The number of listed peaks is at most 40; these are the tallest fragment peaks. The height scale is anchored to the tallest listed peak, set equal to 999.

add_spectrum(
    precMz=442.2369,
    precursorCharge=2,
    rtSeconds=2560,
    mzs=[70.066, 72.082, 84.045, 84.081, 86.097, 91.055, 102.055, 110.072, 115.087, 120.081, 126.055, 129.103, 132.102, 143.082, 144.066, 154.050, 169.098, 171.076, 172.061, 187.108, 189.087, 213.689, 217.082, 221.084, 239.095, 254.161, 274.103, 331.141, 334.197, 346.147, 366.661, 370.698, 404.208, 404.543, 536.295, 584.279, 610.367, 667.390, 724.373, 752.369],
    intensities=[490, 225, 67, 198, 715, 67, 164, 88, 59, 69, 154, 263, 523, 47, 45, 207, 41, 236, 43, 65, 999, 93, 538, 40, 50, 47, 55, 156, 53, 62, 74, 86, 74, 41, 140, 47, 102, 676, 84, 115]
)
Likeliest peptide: SEGPRGPAL
Probability: 98%
Mods: none; Monoisotopic mass: 882.4559 Da; Precursor error: +3.8 ppm; Share of listed intensity explained: 65%; Cleavages seen: 4 of 8; Species: Homo sapiens; Measured neutral mass: 882.459 Da; Residues whose order the peaks leave open: S1-E2, P4-G6, P7-A8
Annotated peaks: y_1 (132.102) | y_6 (610.367) | y_7 (667.390) | y_7++ (334.197) | b_2 (217.082) | b_3 (274.103) | b_6 (584.279) | b_8 (752.369) | a_2 (189.087) | a_8 (724.373) | int(PA) (169.098) | int(PR) (254.161) | imm P (70.066) | imm E-H2O (84.045) | imm L/I (86.097) | imm E (102.055)

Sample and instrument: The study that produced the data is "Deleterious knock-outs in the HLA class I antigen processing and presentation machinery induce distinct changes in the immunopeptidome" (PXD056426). In terms of species, the sample is from Homo sapiens. Conditions of this sample: strain: HAP1; material: cultured cells; extract: HLA class I immunopeptides (W6/32 immunoprecipitation). No protease was used to prepare these peptides. Mass spectrometer: Q Exactive HF. Fragmentation method: HCD.